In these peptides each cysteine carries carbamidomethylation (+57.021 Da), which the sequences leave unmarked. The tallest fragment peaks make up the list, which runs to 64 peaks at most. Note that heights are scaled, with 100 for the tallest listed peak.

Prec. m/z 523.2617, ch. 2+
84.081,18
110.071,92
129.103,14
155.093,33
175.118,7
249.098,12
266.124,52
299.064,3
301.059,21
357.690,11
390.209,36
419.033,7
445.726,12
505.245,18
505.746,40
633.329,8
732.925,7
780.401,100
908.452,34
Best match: HQFKDSGAR (confidence 99%)
Modifications: none
Formula: C44H68N16O14
Calculated mass: 1044.5101 Da
Mass error: -1.2 ppm
Intensity explained: 71%
Bond coverage: 5 of 8
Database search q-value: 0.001
Taxon: Pseudomonas putida
Peak labels: K-NH3 immonium = 84.08, H immonium = 110.07, y1 = 175.12, b2-NH3 = 249.10, b2 = 266.12, y4 = 390.21, y8-H2O++ = 445.73, y6 = 633.33, y7 = 780.40, y8 = 908.45

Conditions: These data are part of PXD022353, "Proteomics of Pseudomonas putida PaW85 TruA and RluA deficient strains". The biological material was derived from Pseudomonas putida KT2440. Sample conditions: strain: PaW85 (KT2440 isogenic); material: whole cells; genotype: wild type; medium: M9 glucose + casamino acids; time: mid-log phase. The enzyme used for digestion was trypsin. Which instrument? LTQ Orbitrap XL.